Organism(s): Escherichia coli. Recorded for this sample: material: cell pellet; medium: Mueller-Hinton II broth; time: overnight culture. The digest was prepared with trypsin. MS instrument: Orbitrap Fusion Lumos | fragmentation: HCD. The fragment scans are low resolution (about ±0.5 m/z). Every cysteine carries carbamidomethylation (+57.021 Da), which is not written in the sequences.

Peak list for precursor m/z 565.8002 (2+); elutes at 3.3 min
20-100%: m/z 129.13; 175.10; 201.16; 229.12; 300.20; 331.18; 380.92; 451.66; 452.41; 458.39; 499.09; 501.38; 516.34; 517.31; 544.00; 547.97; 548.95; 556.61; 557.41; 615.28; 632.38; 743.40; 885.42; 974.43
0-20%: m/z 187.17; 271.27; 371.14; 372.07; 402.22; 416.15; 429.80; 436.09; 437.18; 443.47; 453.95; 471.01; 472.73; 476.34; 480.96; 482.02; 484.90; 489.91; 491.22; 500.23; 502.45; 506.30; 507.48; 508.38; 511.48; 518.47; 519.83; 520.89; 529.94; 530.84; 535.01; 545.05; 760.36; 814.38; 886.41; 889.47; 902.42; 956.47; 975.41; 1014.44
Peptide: VEAAQATERR (secure)
Error: +1.6 ppm | From protein: Uncharacterized protein YhiI (yhiI, P37626) | Organism: Escherichia coli
Fragment matches: y1 (175.10) | y2 (331.18) | y5 (632.38) | y6 (760.36) | y6++ (380.92) | y8 (902.42) | y8++ (451.66) | y9++ (516.34) | b2 (229.12) | b3 (300.20) | b4 (371.14) | b9 (956.47) | y5-NH3 (615.28) | y6-NH3 (743.40) | y7-NH3 (814.38) | y8-NH3 (885.42) | y9-NH3 (1014.44) | a2 (201.16) | precursor-H2O++ (556.61) | y8-NH3 13C (886.41)